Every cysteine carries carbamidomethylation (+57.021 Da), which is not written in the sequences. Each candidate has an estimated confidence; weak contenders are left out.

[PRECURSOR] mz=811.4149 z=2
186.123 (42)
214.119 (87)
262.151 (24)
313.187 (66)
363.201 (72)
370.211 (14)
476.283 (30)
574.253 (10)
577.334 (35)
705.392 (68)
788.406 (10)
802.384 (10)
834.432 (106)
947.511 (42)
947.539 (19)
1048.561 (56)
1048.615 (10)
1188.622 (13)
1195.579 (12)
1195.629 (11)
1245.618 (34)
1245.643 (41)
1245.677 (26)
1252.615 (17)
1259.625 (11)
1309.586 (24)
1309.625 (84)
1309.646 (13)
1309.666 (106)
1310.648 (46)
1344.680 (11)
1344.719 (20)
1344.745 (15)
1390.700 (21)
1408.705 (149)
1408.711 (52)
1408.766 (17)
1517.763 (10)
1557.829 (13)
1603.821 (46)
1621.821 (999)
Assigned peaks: 262.151 [y2 +SR] | 363.201 [y3 +T] | 476.283 [y4 +L] | 577.334 [y5 +T] | 705.392 [y6 +Q] | 834.432 [y7 +E] | 947.511 [y8 +L] | 1048.561 [y9 +T] | 1195.579 [y10 +M[Oxidation]] | 1252.615 [y11 +G] | 1309.646 [y12 +G] | 1408.711 [y13 +V] | 214.119 [b2 +NV] | 313.187 [b3 +V] | 370.211 [b4 +G] | 788.406 [b8] | 1259.625 [b12] | 1188.622 [y11-CH4SO] | 1245.643 [y12-CH4SO] | 1344.719 [y13-CH4SO] | 1390.700 [y13-H2O] | 1195.629 [b12-CH4SO] | 186.123 [a2] | 1621.821 [prec]
Candidate: NVVGGM[Oxidation]TLEQTLTSR
Confidence: confident
Error: +0.7 ppm
Bonds covered: 12 of 14
Observed mass: 1620.815 Da
Residues whose order the peaks leave open: N1-V2, S14-R15

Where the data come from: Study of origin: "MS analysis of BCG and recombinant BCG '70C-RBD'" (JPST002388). Recorded for this sample: organism: Mycobacterium bovis BCG; medium: Sauton medium; extract: SDS-PAGE gel band, in-gel trypsin digest. Peptides were generated by digestion with trypsin. The mass spectrometer used for acquisition was TripleTOF 5600.